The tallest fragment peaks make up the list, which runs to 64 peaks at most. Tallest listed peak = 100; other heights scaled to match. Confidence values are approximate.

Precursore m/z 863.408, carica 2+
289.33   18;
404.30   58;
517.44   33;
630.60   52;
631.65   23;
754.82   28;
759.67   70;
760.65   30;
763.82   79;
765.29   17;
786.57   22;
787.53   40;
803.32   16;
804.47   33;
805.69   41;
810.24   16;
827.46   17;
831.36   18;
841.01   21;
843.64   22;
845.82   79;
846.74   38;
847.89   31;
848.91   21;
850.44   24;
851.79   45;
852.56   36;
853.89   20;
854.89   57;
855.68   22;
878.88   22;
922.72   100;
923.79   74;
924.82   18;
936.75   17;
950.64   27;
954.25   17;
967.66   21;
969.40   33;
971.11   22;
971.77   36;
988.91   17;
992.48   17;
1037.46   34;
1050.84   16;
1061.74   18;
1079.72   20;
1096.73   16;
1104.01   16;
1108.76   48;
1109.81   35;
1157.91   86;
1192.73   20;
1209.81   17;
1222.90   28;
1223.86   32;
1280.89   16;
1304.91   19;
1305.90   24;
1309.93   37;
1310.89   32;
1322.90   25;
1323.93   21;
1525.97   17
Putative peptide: SLSESNWYELIDGGR (near certain, 99%)
Modifications: none; Calculated monoisotopic mass: 1724.8006 Da; Explained intensity: 52%; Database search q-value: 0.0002; Neutral mass: 1724.801 Da; Order not fixed by the main ion series: S1-L2, S3-E4, G13-R15
Annotated peaks: [(289.33, "y3"), (404.30, "y4"), (517.44, "y5"), (630.60, "y6"), (631.65, "y6 isotope"), (759.67, "y7"), (760.65, "y7 isotope"), (763.82, "y13++"), (786.57, "b7-H2O"), (804.47, "b7"), (854.89, "p-H2O++"), (922.72, "y8"), (923.79, "y8 isotope"), (950.64, "b8-NH3"), (967.66, "b8"), (1079.72, "b9-NH3"), (1096.73, "b9"), (1108.76, "y9"), (1109.81, "y9 isotope"), (1192.73, "b10-NH3"), (1209.81, "b10"), (1222.90, "y10"), (1304.91, "b11-H2O"), (1305.90, "b11-NH3"), (1309.93, "y11"), (1310.89, "y11 isotope"), (1322.90, "b11"), (1323.93, "b11 isotope"), (1525.97, "y13")]

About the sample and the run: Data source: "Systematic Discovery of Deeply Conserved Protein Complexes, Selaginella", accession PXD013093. The sample was prepared from Selaginella moellendorffii. Sample conditions: run type: fraction series; material: green tissue; extract: native protein extract, size exclusion chromatography; fraction: SEC fraction 23. Proteins were digested with trypsin. Acquisition was done on Orbitrap Fusion Lumos. Fragment masses are of low resolution, good to about 0.5 m/z.